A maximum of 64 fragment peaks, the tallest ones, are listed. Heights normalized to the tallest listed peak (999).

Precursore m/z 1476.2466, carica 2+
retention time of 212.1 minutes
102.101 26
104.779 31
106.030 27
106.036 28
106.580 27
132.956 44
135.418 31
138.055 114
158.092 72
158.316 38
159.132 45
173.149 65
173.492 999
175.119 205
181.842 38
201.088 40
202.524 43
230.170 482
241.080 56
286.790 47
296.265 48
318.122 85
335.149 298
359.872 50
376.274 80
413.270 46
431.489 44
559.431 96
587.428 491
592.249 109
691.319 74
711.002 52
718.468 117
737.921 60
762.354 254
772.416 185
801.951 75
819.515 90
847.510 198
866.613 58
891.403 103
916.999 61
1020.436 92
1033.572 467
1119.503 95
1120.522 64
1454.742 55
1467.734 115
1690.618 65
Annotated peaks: b1 at 587.428, whole tag at 230.170, b5 at 1033.572, y2 at 335.149, y6 at 762.354, y1 at 175.119, b3 at 847.510, b2 at 718.468, p-NH3++ at 1467.734, y4 at 592.249, y7 at 891.403, a1 at 559.431, y9 at 1119.503, y8 at 1020.436, a3 at 819.515, y2-NH3 at 318.122, b10++ at 801.951, y5 at 691.319, y1-NH3 at 158.092, b12++ at 916.999, internal EA at 201.088
Suggested sequence: (+229.16)-K(+229.16)MEADLSQLQTEVEEAVQEC(+57.02)R, 99%
Formula: C117[13C]8H209N31[15N]2O44S2
Cleavages seen: 13 of 20
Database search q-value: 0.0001
Precursor neutral mass: 2950.479 Da
Residues the ladder does not order: A4-D5, L6-Q10, T11-E12, Q18-E19

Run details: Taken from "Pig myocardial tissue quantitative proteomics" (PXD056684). The sample material stems from Sus scrofa domesticus. The sample: strain: Large White; material: myocardial tissue. The peptides result from digestion with trypsin. Mass spectrometer Orbitrap Fusion, fragmentation HCD.